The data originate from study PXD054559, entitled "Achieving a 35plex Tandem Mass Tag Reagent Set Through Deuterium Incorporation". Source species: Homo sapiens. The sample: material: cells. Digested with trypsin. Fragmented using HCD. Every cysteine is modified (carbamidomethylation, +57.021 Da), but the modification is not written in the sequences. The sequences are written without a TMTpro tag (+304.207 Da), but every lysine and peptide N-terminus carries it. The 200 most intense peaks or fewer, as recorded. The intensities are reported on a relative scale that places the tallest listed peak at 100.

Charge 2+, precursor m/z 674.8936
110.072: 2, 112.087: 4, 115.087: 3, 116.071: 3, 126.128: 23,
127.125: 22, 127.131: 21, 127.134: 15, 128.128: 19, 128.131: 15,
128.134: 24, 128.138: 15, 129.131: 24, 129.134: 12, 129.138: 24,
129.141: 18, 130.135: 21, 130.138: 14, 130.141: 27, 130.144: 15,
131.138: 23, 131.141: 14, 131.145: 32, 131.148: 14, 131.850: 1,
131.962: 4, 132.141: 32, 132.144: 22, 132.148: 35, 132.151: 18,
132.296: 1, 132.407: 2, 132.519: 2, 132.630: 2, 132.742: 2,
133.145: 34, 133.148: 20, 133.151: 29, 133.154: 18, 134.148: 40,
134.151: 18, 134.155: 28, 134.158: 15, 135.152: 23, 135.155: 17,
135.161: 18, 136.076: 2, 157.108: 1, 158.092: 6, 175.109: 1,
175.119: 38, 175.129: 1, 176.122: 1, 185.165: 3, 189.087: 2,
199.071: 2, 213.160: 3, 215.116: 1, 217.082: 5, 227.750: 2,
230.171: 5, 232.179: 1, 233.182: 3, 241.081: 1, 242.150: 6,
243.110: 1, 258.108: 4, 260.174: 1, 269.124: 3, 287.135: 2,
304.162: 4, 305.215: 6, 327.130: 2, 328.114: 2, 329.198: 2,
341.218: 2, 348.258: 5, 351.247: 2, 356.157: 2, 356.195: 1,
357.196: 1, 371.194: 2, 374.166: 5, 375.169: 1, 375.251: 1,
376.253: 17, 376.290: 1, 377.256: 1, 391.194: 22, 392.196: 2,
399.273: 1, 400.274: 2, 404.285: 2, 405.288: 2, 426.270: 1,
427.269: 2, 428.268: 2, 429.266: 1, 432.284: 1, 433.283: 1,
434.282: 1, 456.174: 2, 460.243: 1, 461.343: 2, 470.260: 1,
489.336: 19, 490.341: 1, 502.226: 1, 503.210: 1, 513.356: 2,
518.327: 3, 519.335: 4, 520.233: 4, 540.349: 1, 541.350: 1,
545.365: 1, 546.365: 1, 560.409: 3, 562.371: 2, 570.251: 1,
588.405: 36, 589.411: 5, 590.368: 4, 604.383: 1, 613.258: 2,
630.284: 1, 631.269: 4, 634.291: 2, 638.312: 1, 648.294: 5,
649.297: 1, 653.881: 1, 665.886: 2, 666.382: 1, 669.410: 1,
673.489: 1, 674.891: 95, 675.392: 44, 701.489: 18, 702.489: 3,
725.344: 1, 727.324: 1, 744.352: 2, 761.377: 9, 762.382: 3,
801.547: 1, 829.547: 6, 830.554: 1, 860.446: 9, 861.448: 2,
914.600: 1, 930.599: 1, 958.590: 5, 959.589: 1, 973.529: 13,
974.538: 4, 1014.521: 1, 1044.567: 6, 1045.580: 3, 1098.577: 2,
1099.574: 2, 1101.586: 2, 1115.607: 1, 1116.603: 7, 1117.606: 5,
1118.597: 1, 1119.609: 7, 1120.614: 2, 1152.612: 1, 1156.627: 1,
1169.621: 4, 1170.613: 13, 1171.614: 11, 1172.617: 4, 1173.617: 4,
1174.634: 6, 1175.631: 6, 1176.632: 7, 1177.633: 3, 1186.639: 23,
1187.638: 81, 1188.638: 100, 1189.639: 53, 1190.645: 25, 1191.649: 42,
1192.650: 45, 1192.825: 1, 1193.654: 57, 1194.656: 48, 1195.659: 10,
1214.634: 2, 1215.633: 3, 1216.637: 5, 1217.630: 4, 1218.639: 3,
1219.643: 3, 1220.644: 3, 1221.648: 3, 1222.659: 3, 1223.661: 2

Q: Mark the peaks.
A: 674.891 p^2; 675.392 p^2 M+1; 134.148 tag reporter; 175.119 y1; 588.405 b3; 132.148 tag reporter; 133.145 tag reporter; 132.141 tag reporter; 131.145 tag reporter; 133.151 tag reporter; 134.155 tag reporter; 130.141 tag reporter; 129.138 tag reporter; 129.131 tag reporter; 128.134 tag reporter; 126.128 tag reporter; 131.138 tag reporter; 135.152 tag reporter; 127.125 tag reporter; 391.194 y3; 132.144 tag reporter; 127.131 tag reporter; 130.135 tag reporter; 133.148 tag reporter; 489.336 b2; 128.128 tag reporter; 132.151 tag reporter; 133.154 tag reporter; 135.161 tag reporter; 129.141 tag reporter; 134.151 tag reporter; 701.489 b4; 135.155 tag reporter; 376.253 b1; 127.134 tag reporter; 128.138 tag reporter; 134.158 tag reporter; 128.131 tag reporter; 130.144 tag reporter; 131.148 tag reporter; 130.138 tag reporter; 131.141 tag reporter; 973.529 y8; 129.134 tag reporter; 860.446 y7; 761.377 y6; 829.547 b5; 305.215 tag ion; 158.092 y1-NH3; 648.294 y5; 589.411 b3 M+1; 374.166 y3-NH3; 348.258 a1; 958.590 b6; 631.269 y5-NH3; 304.162 y2; 112.087 immonium R-NH3; 974.538 y8 M+1; 520.233 y4; 560.409 a3; 702.489 b4 M+1; 762.382 y6 M+1; 392.196 y3 M+1; 744.352 y6-NH3; 861.448 y7 M+1; 287.135 y2-NH3; 341.218 int VIQ; 371.194 int IQE; 665.886 p-H2O^2; 461.343 a2; 503.210 y4-NH3; 470.260 int VIQE; 490.341 b2 M+1; 666.382 p-H2O^2 M+1; 176.122 y1 M+1; 830.554 b5 M+1; 801.547 a5; 630.284 y5-H2O; 377.256 b1 M+1; 375.169 y3-NH3 M+1; 930.599 a6; 649.297 y5 M+1; 959.589 b6 M+1; 673.489 a4; 502.226 y4-H2O; 157.108 y1-H2O

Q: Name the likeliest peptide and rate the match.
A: ALVIQESER (very high, 99%)

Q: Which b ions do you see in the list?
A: b1, b2, b3, b4, b5 and b6.

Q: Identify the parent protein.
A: Histone-lysine N-methyltransferase EHMT2 (EHMT2, Q96KQ7), residues 635 to 643.

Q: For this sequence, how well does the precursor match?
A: The calculated m/z comes out at 674.8914, for an error of +3.2 ppm.

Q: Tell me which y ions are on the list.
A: y1, y2, y3, y4, y5, y6, y7 and y8.